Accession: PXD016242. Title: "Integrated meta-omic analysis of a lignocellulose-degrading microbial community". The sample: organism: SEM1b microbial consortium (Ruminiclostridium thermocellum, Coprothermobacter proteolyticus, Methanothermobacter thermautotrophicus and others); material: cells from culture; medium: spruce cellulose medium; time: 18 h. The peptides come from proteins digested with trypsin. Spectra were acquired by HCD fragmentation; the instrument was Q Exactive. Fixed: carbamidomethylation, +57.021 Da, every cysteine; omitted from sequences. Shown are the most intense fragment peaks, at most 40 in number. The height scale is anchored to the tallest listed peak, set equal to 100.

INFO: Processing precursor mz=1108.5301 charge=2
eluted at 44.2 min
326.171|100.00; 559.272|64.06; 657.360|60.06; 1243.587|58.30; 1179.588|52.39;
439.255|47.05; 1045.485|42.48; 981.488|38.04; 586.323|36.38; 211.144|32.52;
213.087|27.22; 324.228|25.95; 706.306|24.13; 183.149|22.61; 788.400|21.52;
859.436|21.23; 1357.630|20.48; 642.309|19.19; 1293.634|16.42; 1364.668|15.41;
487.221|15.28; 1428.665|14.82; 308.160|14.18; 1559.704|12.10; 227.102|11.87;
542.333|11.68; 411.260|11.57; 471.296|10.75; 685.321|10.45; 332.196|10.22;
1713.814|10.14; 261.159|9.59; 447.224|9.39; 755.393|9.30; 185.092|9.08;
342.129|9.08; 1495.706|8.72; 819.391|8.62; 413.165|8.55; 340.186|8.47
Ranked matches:
- DPIIFAMANPTPEIM(ox)PDEAK	very high
Mods: oxidation on M15; Elemental formula: C98H154N22O32S2; Calculated mass: 2215.0541 Da; Mass error: -3.8 ppm; Intensity explained: 99%; Cleavages seen: 12 of 19; Protein match: Malic protein NAD-binding protein (Cthe_0344, A3DCA3); Location: 277-296; Organism: Acetivibrio thermocellus; Precursor neutral mass: 2215.046 Da
Marked peaks: 326.171 b3 | 559.272 y5 | 657.360 b6 | 1243.587 y11 | 1179.588 y11-CH4SO | 439.255 b4 | 1045.485 y9 | 981.488 y9-CH4SO | 586.323 b5 | 211.144 internal PI | 213.087 b2 | 324.228 internal PII | 706.306 y6 | 183.149 internal PI-CO | 788.400 b7 | 859.436 b8 | 1357.630 y12 | 642.309 y6-CH4SO | 1293.634 y12-CH4SO | 1364.668 y13-CH4SO | 487.221 internal PEIM(ox) | 1428.665 y13 | 308.160 b3-H2O | 1559.704 y14 | 227.102 internal PE | 542.333 internal PIIFA | 411.260 a4 | 471.296 internal PIIF | 685.321 internal PTPEIM(ox) | 332.196 internal IFA | 1713.814 y16-CH4SO | 261.159 internal IF | 755.393 y7-CH4SO | 185.092 a2 | 342.129 internal PDE | 1495.706 y14-CH4SO | 819.391 y7 | 413.165 internal PDEA | 340.186 internal PEI